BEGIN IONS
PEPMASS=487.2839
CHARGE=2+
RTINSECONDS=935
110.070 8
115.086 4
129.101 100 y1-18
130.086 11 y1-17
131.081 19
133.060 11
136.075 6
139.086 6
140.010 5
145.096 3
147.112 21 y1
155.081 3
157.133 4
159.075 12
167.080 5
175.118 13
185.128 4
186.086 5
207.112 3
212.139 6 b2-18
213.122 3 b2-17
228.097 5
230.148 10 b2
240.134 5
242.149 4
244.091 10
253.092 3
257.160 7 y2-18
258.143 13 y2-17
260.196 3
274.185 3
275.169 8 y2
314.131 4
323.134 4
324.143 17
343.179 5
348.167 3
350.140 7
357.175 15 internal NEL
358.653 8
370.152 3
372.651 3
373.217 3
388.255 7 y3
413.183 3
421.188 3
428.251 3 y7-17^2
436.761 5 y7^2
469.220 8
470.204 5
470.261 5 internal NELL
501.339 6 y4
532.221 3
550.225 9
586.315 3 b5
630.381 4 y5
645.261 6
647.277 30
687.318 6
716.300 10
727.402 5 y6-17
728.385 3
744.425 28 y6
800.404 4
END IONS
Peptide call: TKNELLQK
Chance of being right: 0.99
Chemical formula: C42H76N12O14
Calculated monoisotopic mass: 972.5604 Da
Precursor error: -7.3 ppm
Intensity explained: 47%
Backbone bonds with an ion: 7 of 7
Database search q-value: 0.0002
From protein: Mediator of RNA polymerase II transcription subunit 9 (MED9, Q9NWA0)
Protein positions: 127-134
Order taken from the database: none

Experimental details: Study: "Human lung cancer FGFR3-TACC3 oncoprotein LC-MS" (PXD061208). The sample was obtained from Homo sapiens. Experimental condition: strain: A549; material: cell lysate immunoprecipitate; extract: anti-FLAG immunoprecipitation. Proteins were proteolysed with trypsin. MS/MS on Orbitrap Exploris 480, fragmentation by HCD.